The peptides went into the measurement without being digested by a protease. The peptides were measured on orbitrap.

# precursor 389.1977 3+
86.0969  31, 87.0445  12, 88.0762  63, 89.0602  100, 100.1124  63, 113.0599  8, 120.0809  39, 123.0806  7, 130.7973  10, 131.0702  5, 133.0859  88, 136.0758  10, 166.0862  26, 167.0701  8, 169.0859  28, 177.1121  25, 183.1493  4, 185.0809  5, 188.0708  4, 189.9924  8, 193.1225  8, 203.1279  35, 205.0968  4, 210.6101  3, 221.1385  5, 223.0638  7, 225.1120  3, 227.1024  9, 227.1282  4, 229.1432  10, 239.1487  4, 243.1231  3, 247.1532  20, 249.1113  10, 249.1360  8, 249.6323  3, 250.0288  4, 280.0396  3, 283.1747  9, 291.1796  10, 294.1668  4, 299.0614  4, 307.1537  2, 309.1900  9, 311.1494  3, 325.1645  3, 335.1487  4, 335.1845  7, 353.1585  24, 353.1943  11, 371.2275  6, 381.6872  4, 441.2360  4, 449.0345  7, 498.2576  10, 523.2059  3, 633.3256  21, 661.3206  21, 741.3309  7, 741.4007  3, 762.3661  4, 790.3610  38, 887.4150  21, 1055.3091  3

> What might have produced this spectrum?
  RHFGYEPLF (prob. 0.99)

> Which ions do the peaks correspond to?
ion	m/z
immonium L/I	86.0969
immonium F	120.0809
immonium Y	136.0758
y1	166.0862
b4++	249.6323
b2	294.1668
b3	441.2360
b4	498.2576
a5	633.3256
b5	661.3206
a6	762.3661
b6	790.3610
b7	887.4150

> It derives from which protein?
3 beta-hydroxysteroid dehydrogenase type 7 (HSD3B7, Q9H2F3), residues 340 to 348.

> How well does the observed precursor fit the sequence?
Calculated m/z: 389.1978; error: -0.3 ppm.

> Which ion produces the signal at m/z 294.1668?
At m/z 294.1668 the ion is b2, which denotes the first 2 residues (RH), charge 1+.

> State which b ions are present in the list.
b2, b3, b4, b5, b6 and b7.